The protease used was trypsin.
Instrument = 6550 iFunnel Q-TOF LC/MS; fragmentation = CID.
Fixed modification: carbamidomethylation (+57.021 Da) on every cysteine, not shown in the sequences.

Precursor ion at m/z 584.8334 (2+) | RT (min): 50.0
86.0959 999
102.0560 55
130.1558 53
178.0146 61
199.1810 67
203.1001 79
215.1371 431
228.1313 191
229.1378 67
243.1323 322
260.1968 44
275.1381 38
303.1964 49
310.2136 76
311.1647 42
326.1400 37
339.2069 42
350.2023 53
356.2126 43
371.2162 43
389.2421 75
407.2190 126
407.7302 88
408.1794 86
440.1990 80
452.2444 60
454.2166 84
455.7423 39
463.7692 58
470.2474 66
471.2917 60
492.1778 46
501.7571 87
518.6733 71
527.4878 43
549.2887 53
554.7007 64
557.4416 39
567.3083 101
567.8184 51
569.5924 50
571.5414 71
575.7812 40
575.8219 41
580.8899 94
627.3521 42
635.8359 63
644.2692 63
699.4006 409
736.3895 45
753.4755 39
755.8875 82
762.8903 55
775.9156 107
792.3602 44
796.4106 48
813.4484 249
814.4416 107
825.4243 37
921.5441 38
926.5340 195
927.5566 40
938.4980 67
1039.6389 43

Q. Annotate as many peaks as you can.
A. y2 +IK 260.1968 | y3 +E 389.2421 | y6 +PNV 699.4006 | y6++ 350.2023 | y7 +N 813.4484 | y7++ 407.2190 | y8 +I 926.5340 | y8++ 463.7692 | b2 +EL 243.1323 | b3 +I 356.2126 | b5 +NP 567.3083 | y7-NH3 796.4106 | b4-H2O 452.2444 | a1 102.0560 | a2 215.1371 | parent-H2O++ 575.8219 | int. IN 228.1313 | imm. L/I 86.0959

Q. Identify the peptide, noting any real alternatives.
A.
#1 ELINPNVEIK | almost certain, 99%

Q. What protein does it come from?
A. UDP-glucuronate decarboxylase (L484_001851, W9R277, Morus notabilis), residues 285 to 294.

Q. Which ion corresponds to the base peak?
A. m/z 86.0959 = imm. L/I; the immonium ion of leucine or isoleucine.

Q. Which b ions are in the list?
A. b2, b3 and b5.

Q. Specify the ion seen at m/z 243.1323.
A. Ion b2 is the peak at m/z 243.1323: the first 2 residues (EL), charge 1+.